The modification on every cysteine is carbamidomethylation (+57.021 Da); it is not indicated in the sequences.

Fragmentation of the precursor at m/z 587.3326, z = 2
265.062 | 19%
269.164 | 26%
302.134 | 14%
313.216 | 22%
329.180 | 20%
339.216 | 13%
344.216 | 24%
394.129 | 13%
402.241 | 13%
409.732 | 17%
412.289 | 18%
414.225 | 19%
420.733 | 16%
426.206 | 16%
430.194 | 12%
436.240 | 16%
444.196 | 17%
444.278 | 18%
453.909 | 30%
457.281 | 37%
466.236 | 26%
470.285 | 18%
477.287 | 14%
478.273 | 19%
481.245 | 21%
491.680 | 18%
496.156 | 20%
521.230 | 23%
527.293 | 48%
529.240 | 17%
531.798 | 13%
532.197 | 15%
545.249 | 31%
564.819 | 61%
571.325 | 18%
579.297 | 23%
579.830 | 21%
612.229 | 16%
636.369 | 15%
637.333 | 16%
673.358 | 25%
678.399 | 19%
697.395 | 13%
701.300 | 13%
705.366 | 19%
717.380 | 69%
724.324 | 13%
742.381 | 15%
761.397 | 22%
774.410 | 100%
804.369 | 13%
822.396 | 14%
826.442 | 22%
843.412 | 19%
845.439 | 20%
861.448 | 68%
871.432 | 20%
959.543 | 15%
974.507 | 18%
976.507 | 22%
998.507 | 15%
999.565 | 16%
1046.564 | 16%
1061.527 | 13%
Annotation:
* 329.180 = int ALSG
* 402.241 = y_3
* 436.240 = b_9^2
* 457.281 = b_5
* 571.325 = y_5-NH3
* 673.358 = b_7
* 717.380 = y_6
* 774.410 = y_7
* 861.448 = y_8
* 974.507 = y_9
* 999.565 = b_10
Leading candidate: KALSGESVVQR
ID confidence: high
Other contenders: none close
Mods: none
Precursor error: -0.6 ppm
Share of listed intensity explained: 28%
Bonds covered: 8 of 10
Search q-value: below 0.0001
Protein: Small ribosomal subunit protein mS23 (rsm25, O42911)

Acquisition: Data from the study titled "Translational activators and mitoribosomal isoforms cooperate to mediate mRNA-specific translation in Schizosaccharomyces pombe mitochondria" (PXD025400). Sample organism: Schizosaccharomyces pombe 927. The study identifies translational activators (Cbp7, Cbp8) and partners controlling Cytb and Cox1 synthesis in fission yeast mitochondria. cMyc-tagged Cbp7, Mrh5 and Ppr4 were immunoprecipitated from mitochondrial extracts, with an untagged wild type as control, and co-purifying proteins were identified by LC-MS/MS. The sample: material: mitochondria; extract: anti-cMyc immunoprecipitate. The protease here was trypsin. The mass spectrometer was timsTOF Pro.